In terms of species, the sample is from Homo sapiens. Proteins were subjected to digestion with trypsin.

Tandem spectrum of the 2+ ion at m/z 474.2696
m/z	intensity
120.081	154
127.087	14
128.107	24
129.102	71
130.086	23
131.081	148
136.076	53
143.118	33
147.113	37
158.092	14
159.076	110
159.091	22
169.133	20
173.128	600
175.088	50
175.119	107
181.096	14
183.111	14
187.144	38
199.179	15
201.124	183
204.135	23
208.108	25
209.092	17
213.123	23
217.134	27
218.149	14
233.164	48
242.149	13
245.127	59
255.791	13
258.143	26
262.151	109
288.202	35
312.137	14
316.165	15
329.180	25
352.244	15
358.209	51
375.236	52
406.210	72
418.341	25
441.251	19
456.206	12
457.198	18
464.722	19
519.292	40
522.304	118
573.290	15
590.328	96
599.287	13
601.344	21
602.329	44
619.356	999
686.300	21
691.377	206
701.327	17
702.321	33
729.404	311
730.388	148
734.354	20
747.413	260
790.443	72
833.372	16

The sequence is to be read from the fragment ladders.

The precursor at m/z 474.2696 with charge 2+ has a neutral mass of 946.525 Da.

Starting from water plus a proton (19.018), the y series reads from the C-terminus:
y1 175.119: +156.101 = R
y2 262.151: +87.032 = S
y3 375.236: +113.085 = L/I
y4 522.304: +147.068 = F
y5 619.356: +97.052 = P
y6 747.413: +128.057 = Q
Step from the final y ion to the whole peptide (MH+): 200.12 = possibly L/I + S, or T + V

b ladder (N-terminus first), start = proton (1.007):
b2 201.124: +200.117 = possibly L/I + S, or T + V
b3 329.180: +128.056 = Q

Combined: (200.117 Da)QPFLSR. These steps give only the mass of each gap. L = Leu or Ile.

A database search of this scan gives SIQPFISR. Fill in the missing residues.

The gap of 200.117 is SI, calculated 200.116.
Peptide mass: 946.524 Da (calculated).

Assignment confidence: 99%
Explained peaks: 120.08 imm(F); 158.09 y1-NH3; 173.13 a2; 175.12 y1; 183.11 b2-H2O; 201.12 b2; 242.15 int. IQ; 245.13 y2-NH3; 262.15 y2; 329.18 b3; 358.21 y3-NH3; 375.24 y3; 522.30 y4; 601.34 y5-H2O; 602.33 y5-NH3; 619.36 y5; 729.40 y6-H2O; 730.39 y6-NH3; 747.41 y6